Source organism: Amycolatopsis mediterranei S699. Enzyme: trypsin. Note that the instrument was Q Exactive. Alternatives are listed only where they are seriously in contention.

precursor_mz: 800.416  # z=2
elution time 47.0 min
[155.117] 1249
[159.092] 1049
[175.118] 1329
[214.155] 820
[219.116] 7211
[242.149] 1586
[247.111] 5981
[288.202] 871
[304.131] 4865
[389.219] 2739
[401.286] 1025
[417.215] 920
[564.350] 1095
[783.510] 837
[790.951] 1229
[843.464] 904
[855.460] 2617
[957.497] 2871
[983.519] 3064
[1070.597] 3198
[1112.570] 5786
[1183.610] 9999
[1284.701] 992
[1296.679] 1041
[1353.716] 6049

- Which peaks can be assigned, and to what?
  {"175.118": "y1", "288.202": "y2", "401.286": "y3", "564.350": "y4", "855.460": "y6", "983.519": "y7", "1112.570": "y8", "1183.610": "y9", "1296.679": "y10", "1353.716": "y11", "247.111": "b2", "304.131": "b3", "417.215": "b4", "219.116": "a2", "389.219": "a4", "242.149": "int(GIA)"}

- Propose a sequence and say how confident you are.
    M[+15.9949]VGIAEQYQYILR, probability 99%

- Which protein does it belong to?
  Ribonucleoside-diphosphate reductase subunit beta (RAM_14630, A0A9R0U860), residues 222 to 234.

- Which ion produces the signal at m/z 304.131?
  m/z 304.131 = b3; the first 3 residues (MVG), charge 1+.

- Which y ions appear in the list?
  y1, y2, y3, y4, y6, y7, y8, y9, y10 and y11.